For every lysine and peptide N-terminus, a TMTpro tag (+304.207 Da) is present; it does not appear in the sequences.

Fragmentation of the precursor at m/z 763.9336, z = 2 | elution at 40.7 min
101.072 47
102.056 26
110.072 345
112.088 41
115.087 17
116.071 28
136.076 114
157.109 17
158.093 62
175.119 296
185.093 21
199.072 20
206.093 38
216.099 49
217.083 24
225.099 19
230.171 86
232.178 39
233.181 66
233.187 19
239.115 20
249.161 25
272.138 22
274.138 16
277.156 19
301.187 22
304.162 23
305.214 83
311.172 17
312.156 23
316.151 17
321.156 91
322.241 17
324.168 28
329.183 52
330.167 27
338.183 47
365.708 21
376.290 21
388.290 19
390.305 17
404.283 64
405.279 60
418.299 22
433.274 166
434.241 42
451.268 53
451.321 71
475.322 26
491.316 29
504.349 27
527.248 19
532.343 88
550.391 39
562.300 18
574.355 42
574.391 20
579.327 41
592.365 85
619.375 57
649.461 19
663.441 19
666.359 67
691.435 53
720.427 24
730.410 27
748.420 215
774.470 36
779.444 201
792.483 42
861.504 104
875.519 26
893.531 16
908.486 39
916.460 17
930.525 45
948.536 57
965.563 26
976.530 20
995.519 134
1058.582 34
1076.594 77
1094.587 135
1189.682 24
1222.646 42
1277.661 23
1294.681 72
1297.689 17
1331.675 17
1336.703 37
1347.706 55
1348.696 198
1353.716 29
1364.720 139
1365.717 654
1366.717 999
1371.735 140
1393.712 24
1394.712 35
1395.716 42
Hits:
1. QVSELSQLYR (0.99)
Modified residues: only the fixed ones
Calculated monoisotopic mass: 1525.8425 Da
Share of listed intensity explained: 39%
Cleavages seen: 9 of 9
From protein: Ankycorbin (Rai14, Q9EP71)
Taxon: Mus musculus
Order taken from the database: none
Peak labels:
imm(Q) 101.07
imm(E) 102.06
imm(R-NH3) 112.09
imm(Y) 136.08
y1-H2O 157.11
y1-NH3 158.09
y1 175.12
tag ion 305.21
int LSQ-H2O 311.17
int SEL-H2O 312.16
int VSE 316.15
y2-NH3 321.16
int LSQ 329.18
int SEL 330.17
y2 338.18
a1 405.28
b1 433.27
y3-NH3 434.24
y3 451.27
a2 504.35
b2 532.34
y4-NH3 562.30
y4 579.33
b3 619.38
y5 666.36
a4 720.43
b4-H2O 730.41
b4 748.42
y6 779.44
b5 861.50
y7 908.49
b6-H2O 930.53
b6 948.54
y8 995.52
b7-H2O 1058.58
b7 1076.59
y9 1094.59
b8 1189.68

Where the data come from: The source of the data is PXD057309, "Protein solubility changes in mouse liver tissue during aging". Organism(s): Mus musculus. Sample conditions: run type: fraction series; material: liver; fraction: 40. Digestion protease: trypsin. Fragment spectra were generated by HCD and measured on Orbitrap Exploris 480.